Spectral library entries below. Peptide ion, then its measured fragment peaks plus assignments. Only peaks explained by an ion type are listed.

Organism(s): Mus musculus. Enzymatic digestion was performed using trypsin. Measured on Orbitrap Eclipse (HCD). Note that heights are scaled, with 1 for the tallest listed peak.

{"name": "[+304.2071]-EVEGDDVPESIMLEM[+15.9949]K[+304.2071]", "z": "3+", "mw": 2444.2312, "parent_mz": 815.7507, "mass_to_charge": [199.107, 201.123, 217.137, 227.102, 243.134, 245.132, 267.682, 286.140, 288.082, 296.124, 299.681, 305.214, 314.135, 355.197, 374.174, 417.124, 427.218, 434.257, 451.320, 533.325, 534.357, 558.259, 598.355, 662.368, 663.399, 699.369, 709.386, 719.389, 727.397, 776.483, 834.416, 840.481, 907.523, 931.433, 949.442, 971.521, 1020.515, 1030.500, 1048.510, 1107.638, 1274.606, 1333.734, 1343.626, 1361.636, 1397.732], "abundance": [0.08, 0.02, 0.07, 0.20, 0.02, 0.04, 0.02, 0.03, 0.04, 0.46, 0.03, 0.05, 0.23, 0.02, 0.02, 0.02, 0.04, 0.11, 0.26, 0.13, 0.17, 0.03, 0.17, 0.14, 0.20, 0.02, 0.04, 0.03, 0.18, 0.15, 0.09, 0.13, 0.14, 0.03, 0.91, 0.10, 0.09, 0.02, 1.00, 0.02, 0.03, 0.03, 0.10, 0.04, 0.02], "label": ["int. PE-28", "int. SI", "int. IM-28", "int. PE", "int. LE", "int. IM", "y2-64^2+", "int. VEG", "int. GDD", "int. PES-18", "y2^2+", "whole tag", "int. PES", "y3-18^2+", "int. MLE", "int. EGDD", "int. PESI", "b1", "y1", "b2", "y2-64", "int. PESIM", "y2", "b3", "y3-64", "y9^2+", "y3-18", "b4", "y3", "y4-64", "b5", "y4", "y5-64", "b6-18", "b6", "y5", "a7", "b7-18", "b7", "y7-64", "b9", "y9-64", "b10-18", "b10", "y9"]}
Match confidence: high, 99%

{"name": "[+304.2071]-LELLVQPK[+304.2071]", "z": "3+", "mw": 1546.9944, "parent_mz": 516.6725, "mass_to_charge": [185.165, 213.160, 228.134, 274.690, 305.214, 390.303, 418.298, 451.320, 519.346, 547.341, 548.372, 632.430, 658.420, 659.406, 660.424, 676.431, 745.513, 773.508, 775.500, 844.582, 872.576, 1000.634], "abundance": [0.03, 0.01, 0.06, 0.23, 0.08, 0.04, 0.14, 0.36, 0.03, 0.52, 0.96, 0.09, 0.05, 0.13, 1.00, 0.02, 0.08, 0.73, 0.01, 0.02, 0.13, 0.01], "label": ["int. LV-28", "int. LV", "int. VQ", "y2^2+", "whole tag", "a1", "b1", "y1", "a2", "b2", "y2", "a3", "y3-18", "y3-17", "b3", "y3", "a4", "b4", "y4", "a5", "b5", "b6"]}
Match confidence: high, 99%

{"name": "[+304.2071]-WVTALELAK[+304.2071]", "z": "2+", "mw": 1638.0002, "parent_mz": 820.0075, "mass_to_charge": [159.092, 305.215, 451.320, 491.293, 522.357, 590.362, 635.440, 691.409, 762.446, 875.531, 1004.570], "abundance": [0.09, 0.94, 1.00, 0.19, 0.51, 0.11, 0.15, 0.09, 0.16, 0.12, 0.12], "label": ["W immonium", "whole tag", "y1", "b1", "y2", "b2", "y3", "b3", "b4", "b5", "b6"]}
Match confidence: high, 99%